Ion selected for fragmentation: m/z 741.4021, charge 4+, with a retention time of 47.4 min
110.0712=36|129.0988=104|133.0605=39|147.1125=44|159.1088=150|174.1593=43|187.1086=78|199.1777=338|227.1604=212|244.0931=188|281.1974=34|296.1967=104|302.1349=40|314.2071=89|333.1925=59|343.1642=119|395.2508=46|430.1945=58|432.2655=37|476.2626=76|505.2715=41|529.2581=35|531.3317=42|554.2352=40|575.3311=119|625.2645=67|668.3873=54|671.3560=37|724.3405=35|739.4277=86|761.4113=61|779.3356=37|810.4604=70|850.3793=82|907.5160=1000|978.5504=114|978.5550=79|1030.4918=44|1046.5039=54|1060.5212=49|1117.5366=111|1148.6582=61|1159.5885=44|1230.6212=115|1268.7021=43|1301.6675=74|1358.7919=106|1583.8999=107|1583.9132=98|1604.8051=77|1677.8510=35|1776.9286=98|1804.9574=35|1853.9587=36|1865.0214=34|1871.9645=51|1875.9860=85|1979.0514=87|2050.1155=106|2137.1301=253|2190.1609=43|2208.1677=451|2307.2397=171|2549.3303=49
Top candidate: LLSVDQVASANSGHPGAPLGLAPAAHVVWK 99%
Mods: none | Calculated monoisotopic mass: 2961.5825 Da | Precursor error: -1.1 ppm | Backbone bonds with an ion: 20 of 29 | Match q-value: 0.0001 | Neutral mass: 2961.579 Da | Order not shown by the fragments: L1-S3, V4-Q6, S12-H14, P15-A17, P18-L19
Fragment annotation: 110.0712 = immonium H | 147.1125 = y1+ | 187.1086 = internal SV | 199.1777 = a2+ | 244.0931 = internal DQ | 296.1967 = b3-H2O+ | 302.1349 = internal SVD | 314.2071 = b3+ | 333.1925 = y2+ | 343.1642 = internal VDQ | 430.1945 = internal SVDQ | 432.2655 = y3+ | 476.2626 = internal PAAHV | 531.3317 = y4+ | 575.3311 = internal PAAHVV | 668.3873 = y5+ | 739.4277 = y6+ | 810.4604 = y7+ | 907.5160 = y8+ | 978.5504 = y9+ | 1148.6582 = y11+ | 1358.7919 = y13+ | 1583.8999 = y16+ | 1604.8051 = b17+ | 1853.9587 = b20-H2O+ | 1865.0214 = y19+ | 1871.9645 = b20+ | 1979.0514 = y20+ | 2050.1155 = y21+ | 2137.1301 = y22+ | 2190.1609 = y23-H2O+ | 2208.1677 = y23+ | 2307.2397 = y24+

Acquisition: The proteins were cleaved with trypsin.